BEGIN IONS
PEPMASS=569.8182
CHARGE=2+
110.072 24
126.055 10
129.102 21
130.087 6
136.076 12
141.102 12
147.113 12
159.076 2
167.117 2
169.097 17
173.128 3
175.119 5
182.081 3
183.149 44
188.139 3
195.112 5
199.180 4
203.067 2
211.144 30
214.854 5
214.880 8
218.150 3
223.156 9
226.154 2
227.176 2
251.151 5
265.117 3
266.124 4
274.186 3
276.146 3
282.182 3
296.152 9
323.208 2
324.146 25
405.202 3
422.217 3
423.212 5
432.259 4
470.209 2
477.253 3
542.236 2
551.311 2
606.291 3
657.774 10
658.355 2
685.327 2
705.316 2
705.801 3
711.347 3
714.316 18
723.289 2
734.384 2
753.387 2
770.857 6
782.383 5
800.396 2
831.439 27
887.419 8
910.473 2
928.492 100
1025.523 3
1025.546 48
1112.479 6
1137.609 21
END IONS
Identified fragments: 928.492: y8; 1025.546: y9; 183.149: a2; 211.144: b2; 831.439: y7; 129.102: y1-H2O; 147.113: y1; 130.087: y1-NH3; 195.112: int. PP; 711.347: int. PPKEQM; 477.253: y4; 606.291: y5; 218.150: y2; 910.473: y8-H2O; 226.154: int. PK; 167.117: int. PP-CO; 323.208: int. PPK; 734.384: y6
Top candidate: IPPPKEQMAK (prob. 0.99)
Mods: none
Monoisotopic mass: 1137.6216 Da
Mass error: +0.2 ppm
Explained intensity: 53%
Bond coverage: 8 of 9
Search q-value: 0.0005
Peptide ends: one end was not made by the enzyme
Stretches of unproven order: Q7-M8

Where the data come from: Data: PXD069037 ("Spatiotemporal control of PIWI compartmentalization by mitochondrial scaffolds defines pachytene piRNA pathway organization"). Sample species: Mus musculus. Digested with trypsin. What were the spectra measured on? Q Exactive. Multiply charged fragments may be listed at their singly charged m/z, since the data were charge-deconvoluted.